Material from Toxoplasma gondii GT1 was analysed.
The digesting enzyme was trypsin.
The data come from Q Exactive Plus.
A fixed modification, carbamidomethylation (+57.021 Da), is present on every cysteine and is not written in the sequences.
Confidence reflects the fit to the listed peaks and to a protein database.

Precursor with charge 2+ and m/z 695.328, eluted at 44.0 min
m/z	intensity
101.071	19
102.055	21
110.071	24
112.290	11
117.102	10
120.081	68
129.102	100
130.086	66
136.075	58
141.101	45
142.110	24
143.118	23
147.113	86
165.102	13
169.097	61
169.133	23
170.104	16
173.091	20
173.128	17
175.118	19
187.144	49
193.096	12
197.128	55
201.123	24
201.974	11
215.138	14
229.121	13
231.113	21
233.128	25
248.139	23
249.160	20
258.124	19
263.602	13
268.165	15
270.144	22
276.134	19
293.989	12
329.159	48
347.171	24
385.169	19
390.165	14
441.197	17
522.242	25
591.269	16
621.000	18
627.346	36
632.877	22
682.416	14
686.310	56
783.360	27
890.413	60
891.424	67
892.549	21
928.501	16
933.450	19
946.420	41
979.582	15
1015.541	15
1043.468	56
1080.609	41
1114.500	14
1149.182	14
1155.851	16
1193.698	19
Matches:
  QFAPYEWTGYK (99%)
From protein: Phosphatidyl serine synthase (TGGT1_261480, S7UXZ9)
Protein positions: 355-365
Protein's organism: Toxoplasma gondii
Order not shown by the fragments: Q1-F2, E6-Y10
Peak assignments: 101.071 (a1), 102.055 (immonium E), 120.081 (immonium F), 129.102 (y1-H2O), 130.086 (y1-NH3), 136.075 (immonium Y), 147.113 (y1), 248.139 (a2), 258.124 (b2-H2O), 276.134 (b2), 329.159 (b3-H2O), 347.171 (b3), 390.165 (int PYE), 522.242 (y8^2), 686.310 (precursor-H2O^2), 783.360 (y6), 946.420 (y7), 1043.468 (y8), 1114.500 (y9)